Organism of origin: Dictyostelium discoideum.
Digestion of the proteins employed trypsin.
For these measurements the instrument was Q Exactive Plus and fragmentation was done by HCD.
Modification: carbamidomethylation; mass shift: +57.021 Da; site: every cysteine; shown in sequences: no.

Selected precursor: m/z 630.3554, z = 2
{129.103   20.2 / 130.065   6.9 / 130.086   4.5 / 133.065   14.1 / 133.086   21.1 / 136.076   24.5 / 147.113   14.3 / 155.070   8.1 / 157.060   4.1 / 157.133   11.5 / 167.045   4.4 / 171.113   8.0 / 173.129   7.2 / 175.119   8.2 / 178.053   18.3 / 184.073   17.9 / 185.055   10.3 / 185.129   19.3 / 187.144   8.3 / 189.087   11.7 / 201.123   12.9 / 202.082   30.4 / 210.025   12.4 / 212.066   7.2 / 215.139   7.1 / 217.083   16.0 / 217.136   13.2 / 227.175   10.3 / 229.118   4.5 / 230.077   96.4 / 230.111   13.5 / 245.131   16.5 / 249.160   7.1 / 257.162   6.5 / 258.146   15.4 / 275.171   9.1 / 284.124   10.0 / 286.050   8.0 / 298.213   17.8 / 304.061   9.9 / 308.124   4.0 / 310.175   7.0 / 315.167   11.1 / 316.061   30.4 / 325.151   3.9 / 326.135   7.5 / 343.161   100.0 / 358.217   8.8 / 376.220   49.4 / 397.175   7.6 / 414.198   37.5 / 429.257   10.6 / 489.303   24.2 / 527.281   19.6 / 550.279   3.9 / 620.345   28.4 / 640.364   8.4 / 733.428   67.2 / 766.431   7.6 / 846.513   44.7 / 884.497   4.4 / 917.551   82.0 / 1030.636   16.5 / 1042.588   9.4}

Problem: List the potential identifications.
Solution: NDIAIIMITQK, secure, 99%

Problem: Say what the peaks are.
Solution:
147.113	y1 +K
275.171	y2 +Q
376.220	y3 +T
489.303	y4 +I
620.345	y5 +M
733.428	y6 +I
846.513	y7 +I
917.551	y8 +A
1030.636	y9 +I
230.077	b2 +ND
343.161	b3 +I
414.198	b4 +A
527.281	b5 +I
640.364	b6 +I
884.497	b8 +MI
129.103	y1-H2O
130.086	y1-NH3
257.162	y2-H2O
258.146	y2-NH3
358.217	y6-H2O++
212.066	b2-H2O
325.151	b3-H2O
326.135	b3-NH3
397.175	b4-NH3
202.082	a2
315.167	a3
157.133	internal-IA-CO
185.129	internal-IA
187.144	internal-IT-CO
201.123	internal-DI-CO
215.139	internal-IT
217.136	internal-IM-CO
227.175	internal-II
229.118	internal-DI
245.131	internal-IM
298.213	internal-IAI

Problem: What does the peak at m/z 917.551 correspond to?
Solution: Peak m/z 917.551 -> y8: the last 8 residues (AIIMITQK), charge 1+.